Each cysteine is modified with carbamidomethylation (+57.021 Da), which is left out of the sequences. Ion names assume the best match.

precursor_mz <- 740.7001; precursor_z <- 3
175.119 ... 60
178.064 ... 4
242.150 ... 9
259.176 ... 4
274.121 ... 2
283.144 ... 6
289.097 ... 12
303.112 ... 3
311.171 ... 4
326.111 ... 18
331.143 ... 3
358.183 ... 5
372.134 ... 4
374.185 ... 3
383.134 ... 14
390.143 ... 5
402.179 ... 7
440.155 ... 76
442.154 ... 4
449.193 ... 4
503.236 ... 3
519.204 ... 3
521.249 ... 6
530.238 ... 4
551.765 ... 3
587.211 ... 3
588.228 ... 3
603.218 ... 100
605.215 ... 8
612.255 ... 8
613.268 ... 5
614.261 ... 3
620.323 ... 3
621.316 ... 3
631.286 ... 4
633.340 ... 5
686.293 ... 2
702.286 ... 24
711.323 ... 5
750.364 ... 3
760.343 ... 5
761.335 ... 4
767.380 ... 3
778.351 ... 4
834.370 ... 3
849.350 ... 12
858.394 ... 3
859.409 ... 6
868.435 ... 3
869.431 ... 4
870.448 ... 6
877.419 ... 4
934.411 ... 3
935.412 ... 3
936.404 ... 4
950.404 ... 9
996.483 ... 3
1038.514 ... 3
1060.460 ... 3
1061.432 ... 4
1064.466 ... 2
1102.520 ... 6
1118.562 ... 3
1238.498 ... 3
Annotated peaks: y1 (175.119); y8 2+ (503.236); y9 2+ (551.765); y5 (633.340); y12-NH3 2+ (760.343); b8 (870.448); y9-CH4SO (1038.514); y9 (1102.520); b10 (1118.562)
First choice: GRAQGLTWFTPDEQPLM[+15.9949]TR
Estimated confidence: fairly high
Mods: oxidation on M17; Elemental formula: C97H150N28O30S; Precursor mass error: -0.4 ppm; Backbone bonds with an ion: 5 of 18; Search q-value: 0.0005; Organism: Ectocarpus siliculosus; Observed mass: 2219.078 Da; Order not shown by the fragments: G1-W8, F9-T10, D12-Q14, P15-T18

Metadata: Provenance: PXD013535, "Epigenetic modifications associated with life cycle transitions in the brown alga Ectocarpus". The sample under study is from Ectocarpus siliculosus. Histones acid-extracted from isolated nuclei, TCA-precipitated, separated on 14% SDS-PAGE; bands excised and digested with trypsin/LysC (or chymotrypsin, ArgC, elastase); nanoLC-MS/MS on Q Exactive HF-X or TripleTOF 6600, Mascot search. Conditions of this sample: strain: Ec32; material: histones from isolated nuclei; extract: acid-extracted histones, SDS-PAGE gel band, protease digest. Proteins were subjected to digestion with trypsin. The instrument in this experiment was Q Exactive HF-X; ions were fragmented by HCD.